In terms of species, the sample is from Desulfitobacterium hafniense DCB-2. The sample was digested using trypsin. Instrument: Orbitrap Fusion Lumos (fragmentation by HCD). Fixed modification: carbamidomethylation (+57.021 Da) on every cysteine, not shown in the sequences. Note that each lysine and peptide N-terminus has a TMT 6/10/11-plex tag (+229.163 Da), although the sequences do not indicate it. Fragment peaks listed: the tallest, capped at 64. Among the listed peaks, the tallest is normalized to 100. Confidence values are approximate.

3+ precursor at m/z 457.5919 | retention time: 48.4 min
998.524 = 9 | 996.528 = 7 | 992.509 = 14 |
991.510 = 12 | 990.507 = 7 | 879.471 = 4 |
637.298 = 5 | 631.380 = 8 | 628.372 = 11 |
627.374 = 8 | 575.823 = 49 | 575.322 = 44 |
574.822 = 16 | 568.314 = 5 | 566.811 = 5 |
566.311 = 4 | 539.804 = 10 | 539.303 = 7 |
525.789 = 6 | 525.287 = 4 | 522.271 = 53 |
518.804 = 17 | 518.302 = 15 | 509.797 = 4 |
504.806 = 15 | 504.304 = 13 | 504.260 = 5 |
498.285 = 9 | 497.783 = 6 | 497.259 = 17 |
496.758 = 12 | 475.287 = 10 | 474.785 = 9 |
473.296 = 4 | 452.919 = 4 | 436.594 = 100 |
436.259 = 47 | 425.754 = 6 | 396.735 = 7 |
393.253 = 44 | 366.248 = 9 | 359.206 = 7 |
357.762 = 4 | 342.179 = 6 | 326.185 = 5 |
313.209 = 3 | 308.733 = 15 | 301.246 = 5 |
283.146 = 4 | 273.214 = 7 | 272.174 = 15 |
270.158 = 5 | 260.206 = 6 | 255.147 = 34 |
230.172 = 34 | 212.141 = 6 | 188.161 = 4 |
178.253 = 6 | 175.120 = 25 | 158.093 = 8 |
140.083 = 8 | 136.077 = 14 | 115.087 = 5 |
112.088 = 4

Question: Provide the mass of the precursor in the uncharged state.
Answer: Neutral mass = 3 × (m/z − 1.00728) = 1369.754 Da.

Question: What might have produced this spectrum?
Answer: M(ox)KDYSPR
Certainty: 99%

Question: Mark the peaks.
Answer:
  112.088 immonium R-NH3
  136.077 immonium Y
  158.093 y1-NH3
  175.120 y1
  230.172 whole tag
  255.147 y2-NH3
  272.174 y2
  342.179 y3-NH3
  359.206 y3
  436.259 precursor-CH4SO^3
  497.783 y6^2
  504.260 y4-H2O
  522.271 y4
  637.298 y5

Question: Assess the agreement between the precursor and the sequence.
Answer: Against the calculated m/z of 457.5883, the error is +7.9 ppm.